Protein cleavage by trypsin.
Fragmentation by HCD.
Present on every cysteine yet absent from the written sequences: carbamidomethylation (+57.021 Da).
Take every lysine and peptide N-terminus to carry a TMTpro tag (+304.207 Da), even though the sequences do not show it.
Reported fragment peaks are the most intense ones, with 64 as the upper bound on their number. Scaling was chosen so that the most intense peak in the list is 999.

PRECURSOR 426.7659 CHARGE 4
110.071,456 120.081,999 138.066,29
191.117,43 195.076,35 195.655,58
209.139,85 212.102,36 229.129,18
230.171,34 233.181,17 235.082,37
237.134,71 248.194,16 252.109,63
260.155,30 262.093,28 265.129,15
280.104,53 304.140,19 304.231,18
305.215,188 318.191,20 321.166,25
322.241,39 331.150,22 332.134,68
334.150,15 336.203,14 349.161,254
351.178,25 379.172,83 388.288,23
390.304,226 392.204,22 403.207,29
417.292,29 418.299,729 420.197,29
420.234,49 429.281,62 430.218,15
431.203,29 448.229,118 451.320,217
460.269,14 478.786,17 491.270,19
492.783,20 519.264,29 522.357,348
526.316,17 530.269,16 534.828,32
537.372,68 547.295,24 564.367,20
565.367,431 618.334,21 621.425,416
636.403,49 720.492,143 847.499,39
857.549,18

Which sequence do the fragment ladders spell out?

The precursor's neutral mass is 1703.034 Da, given m/z 426.7659 and charge 4+.

Stepping through the y ions from the C-terminus, beginning from water plus a proton (19.018):
y1 451.320: +432.302 = K(+304.21)
y2 522.357: +71.037 = A
y3 621.425: +99.068 = V
y4 720.492: +99.067 = V
y5 857.549: +137.057 = H
What remains between the final y ion and the whole peptide (MH+)? 846.49 = unidentified residues

b ions, from the N-terminus, starting at a proton (1.007):
b1 418.299: +417.292 = L/I with the terminal +304.21
b2 565.367: +147.068 = F
b3 636.403: +71.036 = A
b5 847.499: +211.096 = a gap, perhaps N + P

That gives LFA(211.096 Da)HVVAK; these steps do not settle the rest. Each L may be isoleucine.

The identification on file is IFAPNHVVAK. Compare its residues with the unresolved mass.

PN weighs 211.096, for the gap of 211.096.
Whole peptide: calculated 1703.038 Da, measured 1703.034.

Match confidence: very high
Peak identities: 451.320 [y1], 522.357 [y2], 621.425 [y3], 720.492 [y4], 857.549 [y5], 429.281 [y5^2], 534.828 [y7^2], 418.299 [b1], 565.367 [b2], 636.403 [b3], 847.499 [b5], 492.783 [b6^2], 526.316 [y7-NH3^2], 390.304 [a1], 537.372 [a2], 209.139 [internal HV-CO], 212.102 [internal PN], 237.134 [internal HV], 252.109 [internal NH], 336.203 [internal HVV], 349.161 [internal PNH], 351.178 [internal NHV], 420.197 [internal APNH], 448.229 [internal PNHV], 547.295 [internal PNHVV], 618.334 [internal PNHVVA], 110.071 [imm H], 120.081 [imm F], 305.215 [tag ion]